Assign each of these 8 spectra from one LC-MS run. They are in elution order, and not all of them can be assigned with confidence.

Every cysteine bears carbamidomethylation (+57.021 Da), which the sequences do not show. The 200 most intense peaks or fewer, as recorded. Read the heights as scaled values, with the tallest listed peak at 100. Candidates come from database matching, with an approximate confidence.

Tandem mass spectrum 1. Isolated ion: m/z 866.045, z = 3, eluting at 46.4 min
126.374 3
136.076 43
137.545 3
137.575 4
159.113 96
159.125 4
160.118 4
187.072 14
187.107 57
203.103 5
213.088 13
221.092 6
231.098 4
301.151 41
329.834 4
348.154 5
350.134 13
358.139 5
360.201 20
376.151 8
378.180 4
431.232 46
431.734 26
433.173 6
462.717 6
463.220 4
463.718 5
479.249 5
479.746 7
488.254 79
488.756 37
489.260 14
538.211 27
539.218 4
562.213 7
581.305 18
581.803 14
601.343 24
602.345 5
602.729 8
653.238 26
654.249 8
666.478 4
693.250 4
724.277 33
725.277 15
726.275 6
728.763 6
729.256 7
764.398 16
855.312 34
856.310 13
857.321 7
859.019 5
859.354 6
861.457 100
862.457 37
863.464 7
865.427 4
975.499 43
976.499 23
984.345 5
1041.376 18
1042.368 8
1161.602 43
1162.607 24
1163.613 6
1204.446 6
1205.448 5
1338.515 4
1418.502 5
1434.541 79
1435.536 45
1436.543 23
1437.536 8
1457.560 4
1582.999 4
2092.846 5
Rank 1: unknown

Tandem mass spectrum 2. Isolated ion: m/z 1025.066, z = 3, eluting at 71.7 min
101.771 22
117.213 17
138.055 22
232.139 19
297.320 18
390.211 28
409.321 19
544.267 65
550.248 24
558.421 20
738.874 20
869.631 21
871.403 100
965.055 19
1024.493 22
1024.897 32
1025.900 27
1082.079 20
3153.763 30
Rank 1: RQCVPTEPCEDAEDDCGNDFQCGTGR 0.60
Matched peaks:
232.139	y2+
390.211	y4+
550.248	y5+
544.267	b4+
871.403	b7+

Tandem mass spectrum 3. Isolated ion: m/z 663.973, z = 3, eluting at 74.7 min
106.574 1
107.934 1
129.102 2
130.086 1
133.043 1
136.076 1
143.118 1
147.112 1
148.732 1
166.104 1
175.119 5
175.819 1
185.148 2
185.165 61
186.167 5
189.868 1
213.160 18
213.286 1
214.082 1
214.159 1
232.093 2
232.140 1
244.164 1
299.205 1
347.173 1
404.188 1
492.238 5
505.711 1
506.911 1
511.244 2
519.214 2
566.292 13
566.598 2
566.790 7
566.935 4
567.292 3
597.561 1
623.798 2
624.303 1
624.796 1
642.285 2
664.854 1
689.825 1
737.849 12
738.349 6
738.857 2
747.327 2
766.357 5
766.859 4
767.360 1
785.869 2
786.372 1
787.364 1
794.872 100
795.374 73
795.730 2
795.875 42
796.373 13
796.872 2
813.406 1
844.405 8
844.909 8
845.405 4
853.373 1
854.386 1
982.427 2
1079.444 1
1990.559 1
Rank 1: DRQGNAIGVTACDIDGDGR 0.90
Matched peaks:
175.119	y1+
232.140	y2+
347.173	y3+
404.188	y4+
519.214	y5+
747.327	y7+
1079.444	y10+
642.285	b6+
133.043	C(cam) immonium

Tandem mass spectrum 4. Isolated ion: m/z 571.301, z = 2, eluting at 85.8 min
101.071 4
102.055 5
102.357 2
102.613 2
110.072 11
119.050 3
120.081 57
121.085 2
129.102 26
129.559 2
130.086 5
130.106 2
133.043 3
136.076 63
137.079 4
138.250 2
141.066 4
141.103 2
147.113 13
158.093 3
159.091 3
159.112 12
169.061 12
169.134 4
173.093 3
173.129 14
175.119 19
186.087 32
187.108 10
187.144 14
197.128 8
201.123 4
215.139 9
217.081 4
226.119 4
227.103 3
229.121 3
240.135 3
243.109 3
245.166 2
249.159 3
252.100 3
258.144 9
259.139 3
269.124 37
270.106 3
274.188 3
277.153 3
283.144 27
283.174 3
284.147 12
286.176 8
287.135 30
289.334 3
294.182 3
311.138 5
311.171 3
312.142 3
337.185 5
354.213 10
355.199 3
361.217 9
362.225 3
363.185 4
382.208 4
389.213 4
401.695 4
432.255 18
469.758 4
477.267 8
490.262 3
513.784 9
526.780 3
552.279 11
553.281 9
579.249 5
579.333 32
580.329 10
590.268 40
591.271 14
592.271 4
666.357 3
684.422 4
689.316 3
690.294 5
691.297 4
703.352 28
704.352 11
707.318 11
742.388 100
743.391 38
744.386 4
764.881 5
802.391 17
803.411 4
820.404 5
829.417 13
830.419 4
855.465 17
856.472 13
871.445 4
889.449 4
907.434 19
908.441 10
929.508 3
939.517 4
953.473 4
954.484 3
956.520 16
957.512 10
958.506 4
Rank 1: ANTIYFASVR 0.99
Matched peaks:
175.119	y1+
274.188	y2+
361.217	y3+
432.255	y4+
579.333	y5+
742.388	y6+
855.465	y7+
956.520	y8+
186.087	b2+
287.135	b3+
363.185	y6-NH3++
469.758	y8-H2O++
526.780	y9-H2O++
169.061	b2-NH3+
269.124	b3-H2O+
270.106	b3-NH3+
382.208	b4-H2O+
158.093	a2+
259.139	a3+
159.112	int. SV-CO
187.108	int. SV
187.144	int. TI-CO
197.128	int. TI-H2O
215.139	int. TI
240.135	int. ASV-H2O
249.159	int. IY-CO
258.144	int. ASV
277.153	int. IY
283.144	int. YF-CO
311.138	int. YF
120.081	F immonium
136.076	Y immonium
121.085	F immonium isotope
137.079	Y immonium isotope
284.147	int. YF-CO isotope
743.391	y6+ isotope
856.472	y7+ isotope

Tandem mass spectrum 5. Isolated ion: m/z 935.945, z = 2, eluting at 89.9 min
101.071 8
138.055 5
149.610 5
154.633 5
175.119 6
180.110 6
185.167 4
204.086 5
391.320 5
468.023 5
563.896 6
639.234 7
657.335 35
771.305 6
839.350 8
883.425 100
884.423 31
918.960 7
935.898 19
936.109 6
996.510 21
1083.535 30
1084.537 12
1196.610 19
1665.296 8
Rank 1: ESQDNTLSLPEPEQQR 0.90
Matched peaks:
175.119	y1+
657.335	y5+
883.425	y7+
996.510	y8+
1083.535	y9+
1196.610	y10+
771.305	b7-NH3+
101.071	Q immonium
884.423	y7+ isotope
1084.537	y9+ isotope

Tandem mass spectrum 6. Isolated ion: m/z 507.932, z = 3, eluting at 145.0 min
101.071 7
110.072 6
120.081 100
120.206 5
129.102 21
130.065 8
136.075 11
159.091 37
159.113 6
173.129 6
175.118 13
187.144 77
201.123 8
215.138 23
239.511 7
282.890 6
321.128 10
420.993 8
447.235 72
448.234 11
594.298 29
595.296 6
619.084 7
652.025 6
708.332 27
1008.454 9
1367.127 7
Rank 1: TLLSVGGWNFGSQR 0.90
Matched peaks:
175.118	y1+
447.235	y4+
594.298	y5+
708.332	y6+
1008.454	y9+
215.138	b2+
187.144	a2+
173.129	int. LS-CO
201.123	int. LS
101.071	Q immonium
120.081	F immonium
159.091	W immonium
448.234	y4+ isotope

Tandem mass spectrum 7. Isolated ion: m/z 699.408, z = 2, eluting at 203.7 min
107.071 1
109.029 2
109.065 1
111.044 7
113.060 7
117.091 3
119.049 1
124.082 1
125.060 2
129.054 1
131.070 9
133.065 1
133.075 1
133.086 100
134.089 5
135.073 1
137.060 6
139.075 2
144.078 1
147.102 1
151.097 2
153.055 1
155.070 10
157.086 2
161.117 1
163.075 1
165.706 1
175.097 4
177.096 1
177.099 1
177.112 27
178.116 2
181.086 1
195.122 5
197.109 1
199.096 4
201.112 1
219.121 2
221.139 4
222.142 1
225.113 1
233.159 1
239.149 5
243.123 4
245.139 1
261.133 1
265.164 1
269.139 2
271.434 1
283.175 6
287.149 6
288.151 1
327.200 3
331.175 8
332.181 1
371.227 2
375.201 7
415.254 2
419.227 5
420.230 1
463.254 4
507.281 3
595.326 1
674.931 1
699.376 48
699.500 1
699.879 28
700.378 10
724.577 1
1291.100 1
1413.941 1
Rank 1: none found

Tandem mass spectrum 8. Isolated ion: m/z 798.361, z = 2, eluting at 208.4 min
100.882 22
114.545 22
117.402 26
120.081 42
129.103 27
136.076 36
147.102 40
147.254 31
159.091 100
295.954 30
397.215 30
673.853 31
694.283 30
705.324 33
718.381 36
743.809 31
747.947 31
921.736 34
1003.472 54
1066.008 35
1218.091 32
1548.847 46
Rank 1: unknown

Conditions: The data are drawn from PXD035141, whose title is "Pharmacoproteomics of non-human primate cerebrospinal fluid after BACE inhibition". Source species: Macaca mulatta. The sample was digested using trypsin. Fragment spectra were generated by HCD and measured on Q Exactive.